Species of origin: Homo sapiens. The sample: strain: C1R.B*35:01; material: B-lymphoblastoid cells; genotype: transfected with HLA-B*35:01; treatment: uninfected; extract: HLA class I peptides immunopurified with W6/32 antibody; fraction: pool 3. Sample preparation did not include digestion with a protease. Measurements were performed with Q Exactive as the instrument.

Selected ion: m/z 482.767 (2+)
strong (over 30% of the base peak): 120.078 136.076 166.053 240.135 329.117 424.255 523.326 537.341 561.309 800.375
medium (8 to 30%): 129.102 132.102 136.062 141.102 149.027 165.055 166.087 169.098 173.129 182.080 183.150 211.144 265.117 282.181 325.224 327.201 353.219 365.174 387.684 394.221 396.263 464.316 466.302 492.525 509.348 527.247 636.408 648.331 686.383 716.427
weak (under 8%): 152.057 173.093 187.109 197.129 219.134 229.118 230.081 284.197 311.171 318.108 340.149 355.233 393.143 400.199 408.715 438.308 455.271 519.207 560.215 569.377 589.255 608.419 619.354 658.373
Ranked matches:
1) LPAALAVYM(ox) - firm
Formula: C45H73N9O12S | Theoretical neutral mass: 963.5099 Da | Share of listed intensity explained: 54% | Protein: E3 ubiquitin-protein ligase RNF213 (RNF213, Q63HN8) | Protein positions: 1841-1849
Ion assignments: 166.05 y1 | 329.12 y2 | 424.26 int PAALA | 136.08 imm. Y | 523.33 int PAALAV | 537.34 b6 | 240.14 int PAA | 353.22 b4 | 265.12 y2-CH4SO | 325.22 a4 | 636.41 b7 | 509.35 a6 | 183.15 a2 | 327.20 int AALA | 282.18 b3 | 211.14 b2 | 466.30 b5 | 284.20 int LAV | 438.31 a5 | 355.23 int ALAV